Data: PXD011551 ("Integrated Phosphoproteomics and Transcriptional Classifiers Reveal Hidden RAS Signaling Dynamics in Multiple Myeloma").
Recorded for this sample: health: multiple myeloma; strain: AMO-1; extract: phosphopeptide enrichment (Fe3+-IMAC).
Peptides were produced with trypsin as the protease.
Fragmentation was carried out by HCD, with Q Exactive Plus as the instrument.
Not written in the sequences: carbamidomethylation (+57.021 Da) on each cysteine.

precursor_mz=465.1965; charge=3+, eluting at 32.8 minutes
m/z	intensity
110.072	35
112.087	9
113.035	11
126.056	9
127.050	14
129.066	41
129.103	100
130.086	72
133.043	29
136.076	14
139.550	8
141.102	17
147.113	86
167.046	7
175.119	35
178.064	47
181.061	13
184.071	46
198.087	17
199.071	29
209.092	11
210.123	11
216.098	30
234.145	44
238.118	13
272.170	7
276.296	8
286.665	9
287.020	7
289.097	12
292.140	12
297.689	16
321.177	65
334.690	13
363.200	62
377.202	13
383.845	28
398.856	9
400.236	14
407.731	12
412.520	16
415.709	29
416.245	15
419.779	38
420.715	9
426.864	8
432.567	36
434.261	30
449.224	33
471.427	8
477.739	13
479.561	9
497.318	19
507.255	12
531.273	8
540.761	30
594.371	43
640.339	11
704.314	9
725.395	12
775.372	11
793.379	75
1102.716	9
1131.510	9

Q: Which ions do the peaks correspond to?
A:
147.113  y1
234.145  y2
321.177  y3
434.261  y4
334.690  y6²⁺
725.395  y7
363.200  y7²⁺
420.715  y8²⁺
449.224  y9²⁺
477.739  y10²⁺
216.098  b2
129.103  y1-H2O
130.086  y1-NH3
416.245  y4-H2O
540.761  y12-H3PO4²⁺
198.087  b2-H2O
199.071  b2-NH3
292.140  internal GPH
110.072  Imm-H

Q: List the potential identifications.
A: TNS[+79.9663]GGGDGPHISSK, firm, 99%

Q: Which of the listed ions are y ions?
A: y1, y2, y3, y4, y6, y7, y8, y9 and y10.

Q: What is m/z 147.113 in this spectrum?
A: What appears at m/z 147.113 is y1, namely the last residue (K), charge 1+.